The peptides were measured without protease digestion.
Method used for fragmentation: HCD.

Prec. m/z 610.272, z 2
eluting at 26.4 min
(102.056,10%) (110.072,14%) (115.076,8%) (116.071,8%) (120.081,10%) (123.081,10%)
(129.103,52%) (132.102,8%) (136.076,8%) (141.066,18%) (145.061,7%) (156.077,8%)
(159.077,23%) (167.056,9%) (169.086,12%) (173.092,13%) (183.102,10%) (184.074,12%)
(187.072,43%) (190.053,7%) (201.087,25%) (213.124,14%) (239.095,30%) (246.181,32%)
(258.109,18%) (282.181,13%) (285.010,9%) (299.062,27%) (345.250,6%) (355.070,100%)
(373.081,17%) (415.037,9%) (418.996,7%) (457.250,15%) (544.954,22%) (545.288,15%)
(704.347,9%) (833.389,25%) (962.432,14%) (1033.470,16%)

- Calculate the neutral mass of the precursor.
  Result 1218.529 Da; calc: (m/z − 1.00728) × 2.

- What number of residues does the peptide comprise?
  A total of 11 residues.

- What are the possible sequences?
  ADAEEDDEVKV
Assignment confidence: 99%
Runners-up: -

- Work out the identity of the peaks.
  b(2) (187.072); y(2) (246.181); y(7) (833.389); a(2) (159.077); b(3) (258.109); y(9) (1033.470); y(8) (962.432); immonium E (102.056); y(6) (704.347); y(3) (345.250)